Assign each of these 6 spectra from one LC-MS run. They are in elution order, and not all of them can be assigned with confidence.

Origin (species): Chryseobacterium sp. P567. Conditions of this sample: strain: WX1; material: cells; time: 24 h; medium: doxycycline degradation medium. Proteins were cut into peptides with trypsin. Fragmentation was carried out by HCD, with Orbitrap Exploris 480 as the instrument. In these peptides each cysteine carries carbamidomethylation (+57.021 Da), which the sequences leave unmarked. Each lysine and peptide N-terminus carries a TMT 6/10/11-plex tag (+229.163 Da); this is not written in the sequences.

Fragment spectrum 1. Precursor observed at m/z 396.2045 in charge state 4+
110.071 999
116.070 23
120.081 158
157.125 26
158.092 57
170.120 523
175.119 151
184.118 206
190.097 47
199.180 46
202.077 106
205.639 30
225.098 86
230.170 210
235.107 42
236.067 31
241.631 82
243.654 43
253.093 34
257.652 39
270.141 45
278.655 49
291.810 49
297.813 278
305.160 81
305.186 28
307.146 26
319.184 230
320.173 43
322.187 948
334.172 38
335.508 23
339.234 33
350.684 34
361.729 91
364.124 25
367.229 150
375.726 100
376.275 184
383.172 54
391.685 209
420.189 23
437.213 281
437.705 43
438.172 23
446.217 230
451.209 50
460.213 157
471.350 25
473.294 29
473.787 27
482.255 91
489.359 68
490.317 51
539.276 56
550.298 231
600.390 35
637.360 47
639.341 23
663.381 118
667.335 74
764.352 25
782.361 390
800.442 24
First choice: HN(+0.98)GQDHLLDFR, probability 99%
PTMs: deamidation on N2
Precursor error: -0.6 ppm
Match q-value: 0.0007
Peak labels:
110.071 999 imm(H)
116.070 23 ?
120.081 158 imm(F)
157.125 26 ?
158.092 57 y1-NH3
170.120 523 ?
175.119 151 y1
184.118 206 b1++
190.097 47 ?
199.180 46 ?
202.077 106 ?
205.639 30 ?
225.098 86 internal DH-CO
230.170 210 whole tag
235.107 42 ?
236.067 31 ?
241.631 82 b2++
243.654 43 ?
253.093 34 internal DH
257.652 39 ?
270.141 45 b3++
278.655 49 ?
291.810 49 ?
297.813 278 ?
305.160 81 y2-NH3
305.186 28 ?
307.146 26 b6+++
319.184 230 ?
320.173 43 ?
322.187 948 y2
334.172 38 b4++
335.508 23 ?
339.234 33 a1
350.684 34 ?
361.729 91 ?
364.124 25 ?
367.229 150 b1
375.726 100 ?
376.275 184 ?
383.172 54 b5-NH3++
391.685 209 b5++
420.189 23 y3-NH3
437.213 281 y3
437.705 43 ?
438.172 23 internal GQDH
446.217 230 ?
451.209 50 b6-H2O++
460.213 157 b6++
471.350 25 ?
473.294 29 ?
473.787 27 ?
482.255 91 b2
489.359 68 ?
490.317 51 ?
539.276 56 b3
550.298 231 y4
600.390 35 ?
637.360 47 ?
639.341 23 a4
663.381 118 y5
667.335 74 b4
764.352 25 b5-H2O
782.361 390 b5
800.442 24 y6

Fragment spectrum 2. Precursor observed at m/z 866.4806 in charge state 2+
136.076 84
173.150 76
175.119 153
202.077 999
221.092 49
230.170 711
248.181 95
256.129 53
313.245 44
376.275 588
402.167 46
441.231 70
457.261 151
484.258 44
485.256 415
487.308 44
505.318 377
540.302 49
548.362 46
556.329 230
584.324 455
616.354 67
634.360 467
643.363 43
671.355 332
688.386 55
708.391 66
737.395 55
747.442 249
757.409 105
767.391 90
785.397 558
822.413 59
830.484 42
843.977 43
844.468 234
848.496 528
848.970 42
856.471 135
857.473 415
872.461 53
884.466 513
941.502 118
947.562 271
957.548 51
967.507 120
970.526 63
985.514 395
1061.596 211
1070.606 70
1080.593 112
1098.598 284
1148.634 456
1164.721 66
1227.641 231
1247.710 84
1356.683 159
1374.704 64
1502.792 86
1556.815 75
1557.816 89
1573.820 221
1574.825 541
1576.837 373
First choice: DGT(-18.01)VSNVTIEEK, probability 65% or D(-18.01)GTVSNVTIEEK, probability 25%
Peak labels (best match):
136.076 84 ?
173.150 76 ?
175.119 153 ?
202.077 999 ?
221.092 49 ?
230.170 711 whole tag
248.181 95 ?
256.129 53 ?
313.245 44 ?
376.275 588 y1
402.167 46 ?
441.231 70 ?
457.261 151 a3
484.258 44 ?
485.256 415 b3
487.308 44 y2-H2O
505.318 377 y2
540.302 49 ?
548.362 46 ?
556.329 230 a4
584.324 455 b4
616.354 67 y3-H2O
634.360 467 y3
643.363 43 a5
671.355 332 b5
688.386 55 ?
708.391 66 ?
737.395 55 ?
747.442 249 y4
757.409 105 a6
767.391 90 b6-H2O
785.397 558 b6
822.413 59 ?
830.484 42 y5-H2O
843.977 43 ?
844.468 234 ?
848.496 528 y5
848.970 42 ?
856.471 135 a7
857.473 415 parent-H2O++
872.461 53 ?
884.466 513 b7
941.502 118 ?
947.562 271 y6
957.548 51 ?
967.507 120 b8-H2O
970.526 63 ?
985.514 395 b8
1061.596 211 y7
1070.606 70 a9
1080.593 112 b9-H2O
1098.598 284 b9
1148.634 456 y8
1164.721 66 ?
1227.641 231 b10
1247.710 84 y9
1356.683 159 b11
1374.704 64 ?
1502.792 86 ?
1556.815 75 ?
1557.816 89 ?
1573.820 221 ?
1574.825 541 ?
1576.837 373 ?

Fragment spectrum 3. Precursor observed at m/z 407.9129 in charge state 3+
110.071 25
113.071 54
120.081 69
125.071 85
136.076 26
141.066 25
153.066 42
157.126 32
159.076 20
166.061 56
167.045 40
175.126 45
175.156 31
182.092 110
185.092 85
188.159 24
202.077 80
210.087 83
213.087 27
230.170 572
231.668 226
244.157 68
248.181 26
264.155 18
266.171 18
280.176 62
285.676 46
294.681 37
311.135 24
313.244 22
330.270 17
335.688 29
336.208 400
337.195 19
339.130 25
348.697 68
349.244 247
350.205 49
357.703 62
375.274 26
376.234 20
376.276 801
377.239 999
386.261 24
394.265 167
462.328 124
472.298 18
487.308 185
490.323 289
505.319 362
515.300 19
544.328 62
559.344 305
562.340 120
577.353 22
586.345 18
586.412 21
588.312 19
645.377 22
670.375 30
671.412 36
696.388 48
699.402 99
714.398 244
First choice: FIST(-18.01)GEK, probability 55% or FIS(-18.01)TGEK, probability 30%
Peak labels (best match):
110.071 25 ?
113.071 54 internal T(-18.01)G-CO
120.081 69 imm(F)
125.071 85 ?
136.076 26 ?
141.066 25 internal T(-18.01)G
153.066 42 ?
157.126 32 ?
159.076 20 ?
166.061 56 ?
167.045 40 ?
175.126 45 ?
175.156 31 ?
182.092 110 ?
185.092 85 ?
188.159 24 ?
202.077 80 ?
210.087 83 ?
213.087 27 ?
230.170 572 whole tag
231.668 226 ?
244.157 68 y2-H2O++
248.181 26 ?
264.155 18 ?
266.171 18 ?
280.176 62 ?
285.676 46 ?
294.681 37 ?
311.135 24 ?
313.244 22 ?
330.270 17 ?
335.688 29 ?
336.208 400 ?
337.195 19 ?
339.130 25 ?
348.697 68 ?
349.244 247 a1
350.205 49 ?
357.703 62 y5-H2O++
375.274 26 ?
376.234 20 ?
376.276 801 y1
377.239 999 b1
386.261 24 ?
394.265 167 ?
462.328 124 a2
472.298 18 ?
487.308 185 y2-H2O
490.323 289 b2
505.319 362 y2
515.300 19 ?
544.328 62 y3-H2O
559.344 305 b3-H2O
562.340 120 y3
577.353 22 b3
586.345 18 ?
586.412 21 ?
588.312 19 ?
645.377 22 y4
670.375 30 ?
671.412 36 ?
696.388 48 ?
699.402 99 b5-H2O
714.398 244 y5-H2O

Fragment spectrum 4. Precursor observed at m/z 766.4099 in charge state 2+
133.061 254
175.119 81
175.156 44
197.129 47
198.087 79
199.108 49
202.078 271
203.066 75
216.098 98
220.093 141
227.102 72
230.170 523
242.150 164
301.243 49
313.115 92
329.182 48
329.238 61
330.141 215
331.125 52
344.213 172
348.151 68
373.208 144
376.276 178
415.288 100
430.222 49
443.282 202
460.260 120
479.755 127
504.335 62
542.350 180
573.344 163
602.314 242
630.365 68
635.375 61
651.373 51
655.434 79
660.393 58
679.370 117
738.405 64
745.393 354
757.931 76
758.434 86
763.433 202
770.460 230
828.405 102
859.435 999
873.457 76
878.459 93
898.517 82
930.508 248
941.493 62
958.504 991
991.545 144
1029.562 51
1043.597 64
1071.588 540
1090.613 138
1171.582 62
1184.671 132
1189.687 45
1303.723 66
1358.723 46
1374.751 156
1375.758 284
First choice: TEIGDNVIIQSN, probability 99%
PTMs: only the fixed ones
Precursor error: -2.6 ppm
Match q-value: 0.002
Peak labels:
133.061 254 y1
175.119 81 ?
175.156 44 ?
197.129 47 ?
198.087 79 internal QS-H2O
199.108 49 ?
202.078 271 ?
203.066 75 y2-NH3
216.098 98 internal QS
220.093 141 y2
227.102 72 ?
230.170 523 whole tag
242.150 164 internal IQ
301.243 49 ?
313.115 92 ?
329.182 48 internal IQS
329.238 61 ?
330.141 215 y3-H2O
331.125 52 y3-NH3
344.213 172 ?
348.151 68 y3
373.208 144 ?
376.276 178 ?
415.288 100 ?
430.222 49 ?
443.282 202 ?
460.260 120 b2
479.755 127 ?
504.335 62 ?
542.350 180 ?
573.344 163 b3
602.314 242 ?
630.365 68 b4
635.375 61 ?
651.373 51 ?
655.434 79 ?
660.393 58 ?
679.370 117 ?
738.405 64 ?
745.393 354 b5
757.931 76 ?
758.434 86 ?
763.433 202 ?
770.460 230 ?
828.405 102 ?
859.435 999 b6
873.457 76 ?
878.459 93 ?
898.517 82 ?
930.508 248 a7
941.493 62 ?
958.504 991 b7
991.545 144 ?
1029.562 51 ?
1043.597 64 a8
1071.588 540 b8
1090.613 138 ?
1171.582 62 ?
1184.671 132 b9
1189.687 45 ?
1303.723 66 ?
1358.723 46 ?
1374.751 156 ?
1375.758 284 ?

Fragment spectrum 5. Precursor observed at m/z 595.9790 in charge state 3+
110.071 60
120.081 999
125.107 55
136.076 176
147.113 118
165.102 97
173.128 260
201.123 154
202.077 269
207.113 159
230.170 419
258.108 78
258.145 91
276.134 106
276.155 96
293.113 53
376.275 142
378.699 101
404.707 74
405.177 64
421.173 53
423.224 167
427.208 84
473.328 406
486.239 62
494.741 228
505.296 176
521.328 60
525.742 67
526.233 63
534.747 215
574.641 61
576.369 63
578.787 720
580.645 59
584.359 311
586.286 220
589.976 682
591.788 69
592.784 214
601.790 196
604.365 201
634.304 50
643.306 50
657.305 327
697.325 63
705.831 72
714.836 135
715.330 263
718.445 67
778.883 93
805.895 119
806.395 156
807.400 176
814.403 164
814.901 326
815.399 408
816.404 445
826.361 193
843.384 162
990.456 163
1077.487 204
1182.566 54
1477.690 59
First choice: GFAVPNYPAEPK plus a calcium ion in place of two protons (+37.947 Da), site not determined, probability 60%
Peak labels:
110.071 60 ?
120.081 999 imm(F)
125.107 55 ?
136.076 176 imm(Y)
147.113 118 ?
165.102 97 ?
173.128 260 ?
201.123 154 ?
202.077 269 ?
207.113 159 ?
230.170 419 whole tag
258.108 78 ?
258.145 91 ?
276.134 106 ?
276.155 96 ?
293.113 53 ?
376.275 142 y1
378.699 101 ?
404.707 74 y5++
405.177 64 ?
421.173 53 ?
423.224 167 ?
427.208 84 ?
473.328 406 y2
486.239 62 y6++
494.741 228 ?
505.296 176 b3
521.328 60 ?
525.742 67 ?
526.233 63 ?
534.747 215 y7-NH3++
574.641 61 ?
576.369 63 a4
578.787 720 ?
580.645 59 ?
584.359 311 ?
586.286 220 ?
589.976 682 parent-H2O+++
591.788 69 y8++
592.784 214 ?
601.790 196 ?
604.365 201 b4
634.304 50 ?
643.306 50 ?
657.305 327 ?
697.325 63 ?
705.831 72 ?
714.836 135 ?
715.330 263 ?
718.445 67 ?
778.883 93 ?
805.895 119 ?
806.395 156 ?
807.400 176 ?
814.403 164 ?
814.901 326 ?
815.399 408 ?
816.404 445 ?
826.361 193 ?
843.384 162 ?
990.456 163 ?
1077.487 204 ?
1182.566 54 y8
1477.690 59 ?

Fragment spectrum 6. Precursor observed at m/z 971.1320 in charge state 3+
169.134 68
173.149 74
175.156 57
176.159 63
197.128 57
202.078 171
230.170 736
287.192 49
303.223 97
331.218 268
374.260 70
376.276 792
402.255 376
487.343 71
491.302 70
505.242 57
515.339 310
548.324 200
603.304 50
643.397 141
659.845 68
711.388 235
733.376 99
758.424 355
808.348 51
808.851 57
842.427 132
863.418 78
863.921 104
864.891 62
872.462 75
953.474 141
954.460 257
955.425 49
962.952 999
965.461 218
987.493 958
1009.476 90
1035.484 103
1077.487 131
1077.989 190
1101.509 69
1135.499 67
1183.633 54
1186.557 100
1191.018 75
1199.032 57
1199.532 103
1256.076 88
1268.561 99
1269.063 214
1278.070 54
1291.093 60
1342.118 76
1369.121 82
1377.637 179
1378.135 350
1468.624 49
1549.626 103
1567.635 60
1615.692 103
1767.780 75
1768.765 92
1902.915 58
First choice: TAIQDNDPVIFMESEQMYGDK with a sodium ion in place of a proton (+21.982 Da); the site is not settled, probability 90%
Peak labels:
169.134 68 internal PV-CO
173.149 74 ?
175.156 57 ?
176.159 63 ?
197.128 57 internal PV
202.078 171 ?
230.170 736 whole tag
287.192 49 ?
303.223 97 a1
331.218 268 b1
374.260 70 a2
376.276 792 y1
402.255 376 b2
487.343 71 a3
491.302 70 y2
505.242 57 ?
515.339 310 b3
548.324 200 y3
603.304 50 ?
643.397 141 b4
659.845 68 ?
711.388 235 y4
733.376 99 ?
758.424 355 b5
808.348 51 y11++
808.851 57 y11++ isotope
842.427 132 y5
863.418 78 ?
863.921 104 ?
864.891 62 y12++
872.462 75 b6
953.474 141 ?
954.460 257 ?
955.425 49 ?
962.952 999 y14++
965.461 218 parent-NH3+++
987.493 958 b7
1009.476 90 ?
1035.484 103 ?
1077.487 131 y16++
1077.989 190 y16++ isotope
1101.509 69 ?
1135.499 67 ?
1183.633 54 ?
1186.557 100 y8
1191.018 75 ?
1199.032 57 y18++
1199.532 103 y18++ isotope
1256.076 88 ?
1268.561 99 ?
1269.063 214 ?
1278.070 54 ?
1291.093 60 y20++
1342.118 76 ?
1369.121 82 ?
1377.637 179 ?
1378.135 350 ?
1468.624 49 y10
1549.626 103 ?
1567.635 60 ?
1615.692 103 y11
1767.780 75 ?
1768.765 92 ?
1902.915 58 ?